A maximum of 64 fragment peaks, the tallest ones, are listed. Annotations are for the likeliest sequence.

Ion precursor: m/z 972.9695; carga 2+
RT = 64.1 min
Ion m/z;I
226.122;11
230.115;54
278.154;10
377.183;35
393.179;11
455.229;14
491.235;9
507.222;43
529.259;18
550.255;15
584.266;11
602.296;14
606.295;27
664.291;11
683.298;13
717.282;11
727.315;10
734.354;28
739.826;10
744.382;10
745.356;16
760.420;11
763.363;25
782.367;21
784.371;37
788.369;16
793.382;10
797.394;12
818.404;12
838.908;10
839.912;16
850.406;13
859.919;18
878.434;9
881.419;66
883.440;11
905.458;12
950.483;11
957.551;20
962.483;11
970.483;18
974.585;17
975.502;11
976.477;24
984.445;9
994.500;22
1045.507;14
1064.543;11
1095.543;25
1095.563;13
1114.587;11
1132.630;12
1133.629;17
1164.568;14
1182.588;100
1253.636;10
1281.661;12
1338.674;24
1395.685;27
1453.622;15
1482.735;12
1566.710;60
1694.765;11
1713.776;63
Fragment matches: 278.154 is y2, 393.179 is y3, 507.222 is y4, 550.255 is b5, 606.295 is y5, 664.291 is b7, 734.354 is y6, 745.356 is b8-H2O, 763.363 is b8, 850.406 is b9, 881.419 is y7, 976.477 is y8-H2O, 994.500 is y8, 1064.543 is b11, 1095.543 is y9, 1164.568 is y10-H2O, 1182.588 is y10, 1281.661 is y11, 1338.674 is y12, 1395.685 is y13, 1482.735 is y14
Best hit: LDFSSGGVSTIFQVNDMK, firm
PTMs: none
Chemical formula: C85H133N21O29S
Monoisotopic mass: 1943.9299 Da
Precursor error: -2.8 ppm
Share of listed intensity explained: 42%
Cleavages seen: 13 of 17
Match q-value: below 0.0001
Measured neutral mass: 1943.924 Da

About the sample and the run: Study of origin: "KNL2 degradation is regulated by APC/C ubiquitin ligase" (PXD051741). The sample was sourced from Arabidopsis thaliana. The sample: extract: IgG bead affinity purification, in-gel tryptic digest. Enzyme used for proteolysis: trypsin. Spectra were acquired on maXis.